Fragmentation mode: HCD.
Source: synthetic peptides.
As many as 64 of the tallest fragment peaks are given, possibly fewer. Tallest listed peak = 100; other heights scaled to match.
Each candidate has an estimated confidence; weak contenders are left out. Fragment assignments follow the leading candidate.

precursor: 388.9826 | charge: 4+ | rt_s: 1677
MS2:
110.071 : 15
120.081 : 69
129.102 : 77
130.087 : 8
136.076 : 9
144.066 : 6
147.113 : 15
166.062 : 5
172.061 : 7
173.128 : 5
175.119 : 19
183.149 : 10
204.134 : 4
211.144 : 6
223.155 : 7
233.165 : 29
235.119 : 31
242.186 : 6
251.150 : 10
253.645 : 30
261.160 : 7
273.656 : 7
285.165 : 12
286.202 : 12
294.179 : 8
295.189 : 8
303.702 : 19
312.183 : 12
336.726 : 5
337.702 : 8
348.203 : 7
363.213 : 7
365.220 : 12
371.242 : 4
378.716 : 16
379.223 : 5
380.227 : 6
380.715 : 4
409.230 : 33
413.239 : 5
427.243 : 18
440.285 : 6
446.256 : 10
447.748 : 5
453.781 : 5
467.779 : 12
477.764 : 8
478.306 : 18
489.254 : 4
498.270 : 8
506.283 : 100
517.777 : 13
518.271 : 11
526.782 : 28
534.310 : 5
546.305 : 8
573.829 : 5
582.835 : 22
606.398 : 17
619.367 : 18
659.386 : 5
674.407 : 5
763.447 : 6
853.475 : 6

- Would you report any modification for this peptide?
  Negative.

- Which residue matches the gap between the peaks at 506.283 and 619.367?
  Taking the difference yields 113.084, in agreement with leucine or isoleucine (L/I), residue mass 113.084.

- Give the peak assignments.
  175.119 [y1+]; 409.230 [y3+]; 506.283 [y4+]; 253.645 [y4++]; 619.367 [y5+]; 378.716 [y6++]; 853.475 [y7+]; 427.243 [y7++]; 285.165 [y7+++]; 477.764 [y8++]; 534.310 [y9++]; 582.835 [y10++]; 261.160 [b2+]; 467.779 [b8++]; 489.254 [y4-NH3+]; 573.829 [y10-H2O++]; 371.242 [b3-H2O+]; 233.165 [a2+]; 183.149 [int(PI-CO)]; 211.144 [int(PI)]; 223.155 [int(HL-CO)]; 235.119 [int(PH)]; 242.186 [int(LK)]; 251.150 [int(HL)]; 348.203 [int(PHL)]; 440.285 [int(KPIT)]; 546.305 [int(PITPH)]; 659.386 [int(PITPHL)]; 110.071 [H immonium]; 120.081 [F immonium]

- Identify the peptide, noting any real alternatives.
    FLKPITPHLPPHR | firm

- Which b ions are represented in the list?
  b2 and b8.